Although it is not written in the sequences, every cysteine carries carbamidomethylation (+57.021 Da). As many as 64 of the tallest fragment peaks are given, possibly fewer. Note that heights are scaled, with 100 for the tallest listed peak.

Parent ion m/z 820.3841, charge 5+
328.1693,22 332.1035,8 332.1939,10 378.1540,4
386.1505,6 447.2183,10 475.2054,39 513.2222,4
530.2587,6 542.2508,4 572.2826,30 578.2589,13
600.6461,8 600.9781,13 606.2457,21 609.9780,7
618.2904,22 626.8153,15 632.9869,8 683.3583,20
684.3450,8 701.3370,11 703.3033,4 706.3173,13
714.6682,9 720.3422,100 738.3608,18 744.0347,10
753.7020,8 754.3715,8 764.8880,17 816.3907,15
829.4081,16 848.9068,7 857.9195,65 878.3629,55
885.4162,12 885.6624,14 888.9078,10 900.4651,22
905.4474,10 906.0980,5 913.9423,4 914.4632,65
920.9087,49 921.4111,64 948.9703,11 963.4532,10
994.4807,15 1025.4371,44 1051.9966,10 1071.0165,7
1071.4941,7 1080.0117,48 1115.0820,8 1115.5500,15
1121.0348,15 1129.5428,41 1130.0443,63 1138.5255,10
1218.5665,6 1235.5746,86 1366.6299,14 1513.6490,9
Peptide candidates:
1) TRAFITHSGSHGIYEGICNGVPMVM[Oxidation]MPLFGDQMDNAK [70%]
2) TRAFITHSGSHGIYEGICNGVPM[Oxidation]VMMPLFGDQMDNAK [15%]
3) TRAFITHSGSHGIYEGICNGVPMVMM[Oxidation]PLFGDQMDNAK [10%]
Same sequence; the site is what is uncertain.
Precursor neutral mass: 4096.884 Da
Peak labels for the first candidate:
- b_20+++, 720.3422
- y_11, 1235.5746
- b_17++, 914.4632
- b_16++, 857.9195
- y_16++ isotope, 921.4111
- b_21++ isotope, 1130.0443
- y_8, 878.3629
- y_16++, 920.9087
- b_20++, 1080.0117
- y_9, 1025.4371
- b_21++, 1129.5428
- internal PMVM[Oxidation], 475.2054
- b_16+++, 572.2826
- y_11++, 618.2904
- internal VPM, 328.1693
- internal PMVM[Oxidation]M, 606.2457
- b_13++, 683.3583
- b_14++, 764.8880
- b_15++, 829.4081
- b_12++, 626.8153
- b_18++, 994.4807
- b_21-NH3++, 1121.0348
- prec+++, 1366.6299
- y_5, 578.2589
- y_6, 706.3173
- b_19+++, 701.3370
- y_10, 1138.5255
- y_16-CH4SO++, 888.9078
- b_17-H2O++, 905.4474
- y_3, 332.1939
- y_4, 447.2183
- y_13, 1513.6490
- internal CNG, 332.1035
- b_17+++, 609.9780
- b_16-H2O++, 848.9068
- b_20-NH3++, 1071.4941
- internal PLFGD, 530.2587
- y_9++, 513.2222
- internal PMVM[Oxidation]MP, 703.3033
- internal MVM[Oxidation], 378.1540

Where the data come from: Source organism: Mus musculus. Sample details: material: primary hepatocytes; genotype: liver-specific Cluh knockout. Digestion: trypsin. Data were collected with HCD fragmentation on Q Exactive.